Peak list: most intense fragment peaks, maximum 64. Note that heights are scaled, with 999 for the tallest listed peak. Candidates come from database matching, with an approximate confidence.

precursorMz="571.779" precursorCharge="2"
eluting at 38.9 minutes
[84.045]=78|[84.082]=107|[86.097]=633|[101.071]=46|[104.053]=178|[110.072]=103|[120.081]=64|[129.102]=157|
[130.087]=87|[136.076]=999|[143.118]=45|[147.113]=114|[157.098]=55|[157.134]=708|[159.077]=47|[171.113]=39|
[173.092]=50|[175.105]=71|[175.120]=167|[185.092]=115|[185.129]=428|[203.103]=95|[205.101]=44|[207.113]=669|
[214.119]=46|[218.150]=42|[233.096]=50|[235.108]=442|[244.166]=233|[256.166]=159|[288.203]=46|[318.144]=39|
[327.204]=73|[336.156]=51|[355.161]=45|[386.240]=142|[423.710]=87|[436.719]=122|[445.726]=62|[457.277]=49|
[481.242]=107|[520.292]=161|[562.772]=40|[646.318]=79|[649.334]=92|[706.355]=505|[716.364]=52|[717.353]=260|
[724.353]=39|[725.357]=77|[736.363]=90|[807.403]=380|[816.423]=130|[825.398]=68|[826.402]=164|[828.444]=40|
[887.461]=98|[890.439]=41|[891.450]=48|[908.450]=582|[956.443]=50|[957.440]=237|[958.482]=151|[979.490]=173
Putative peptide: YATTGETMLR, confident, 99%
PTMs: none
Calculated mass: 1141.5438 Da
Intensity explained: 56%
Order not fixed by the main ion series: T7-M8
Interpreted peaks: 84.05 is imm E-H2O, 86.10 is imm L/I, 104.05 is imm M, 136.08 is imm Y, 159.08 is TG internal, 173.09 is AT internal, 175.12 is y1, 185.09 is TT-H2O internal, 203.10 is TT internal, 205.10 is TM-CO internal, 207.11 is a2, 233.10 is TM internal, 235.11 is b2, 288.20 is y2, 318.14 is b3-H2O, 336.16 is b3, 445.73 is y8-H2O^2+, 481.24 is y9-H2O^2+, 520.29 is y4, 562.77 is p-H2O^2+, 649.33 is y5, 706.36 is y6, 807.40 is y7, 890.44 is y8-H2O, 908.45 is y8, 979.49 is y9

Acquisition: This sample is of Methylocystis hydrogenophila origin. The sample: strain: SC2; material: cells. Protein digestion was performed with trypsin. Instrument used: Q Exactive.